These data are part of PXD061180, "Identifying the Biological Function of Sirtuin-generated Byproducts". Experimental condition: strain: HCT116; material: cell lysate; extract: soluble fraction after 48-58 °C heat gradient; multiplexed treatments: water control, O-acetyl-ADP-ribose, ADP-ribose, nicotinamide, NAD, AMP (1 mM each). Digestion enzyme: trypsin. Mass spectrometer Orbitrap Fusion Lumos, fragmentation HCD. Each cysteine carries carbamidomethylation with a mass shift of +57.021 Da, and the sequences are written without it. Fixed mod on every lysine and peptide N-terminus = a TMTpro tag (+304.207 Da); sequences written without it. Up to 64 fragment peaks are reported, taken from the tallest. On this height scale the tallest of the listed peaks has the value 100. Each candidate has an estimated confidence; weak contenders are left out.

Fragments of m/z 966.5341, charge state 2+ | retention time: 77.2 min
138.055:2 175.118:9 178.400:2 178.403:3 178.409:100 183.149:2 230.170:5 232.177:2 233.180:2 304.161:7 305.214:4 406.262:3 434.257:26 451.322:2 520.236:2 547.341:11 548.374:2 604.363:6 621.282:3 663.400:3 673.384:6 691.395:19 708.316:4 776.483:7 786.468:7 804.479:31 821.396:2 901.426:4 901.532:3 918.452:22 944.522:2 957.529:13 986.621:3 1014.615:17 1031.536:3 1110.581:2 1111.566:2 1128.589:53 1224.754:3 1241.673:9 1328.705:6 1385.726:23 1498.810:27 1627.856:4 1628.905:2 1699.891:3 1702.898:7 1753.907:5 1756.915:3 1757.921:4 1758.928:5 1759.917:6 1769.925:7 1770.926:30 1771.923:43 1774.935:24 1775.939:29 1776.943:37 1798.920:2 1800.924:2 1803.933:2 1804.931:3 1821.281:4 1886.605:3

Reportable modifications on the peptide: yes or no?
Yep: deamidation on Q14.

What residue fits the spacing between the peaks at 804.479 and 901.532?
It works out to 97.053, which fits proline (P) (residue mass 97.053).

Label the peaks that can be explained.
175.12	y1
304.16	y2
520.24	y4
621.28	y5
708.32	y6
821.40	y7
918.45	y8
1031.54	y9
1128.59	y10
1241.67	y11
1328.71	y12
1385.73	y13
1498.81	y14
434.26	b1
547.34	b2
604.36	b3
691.40	b4
804.48	b5
901.53	b6
1014.62	b7
1224.75	b9
1628.91	b13
901.43	y8-NH3
1110.58	y10-H2O
1111.57	y10-NH3
673.38	b4-H2O
786.47	b5-H2O
406.26	a1
663.40	a4
776.48	a5
986.62	a7
957.53	p-H2O++
305.21	intact tag

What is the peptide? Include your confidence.
1. ELGSLPLPLSTSEQ[Deamidated]R: almost certain

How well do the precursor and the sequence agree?
Against the calculated m/z of 966.5341, the error is 0.0 ppm.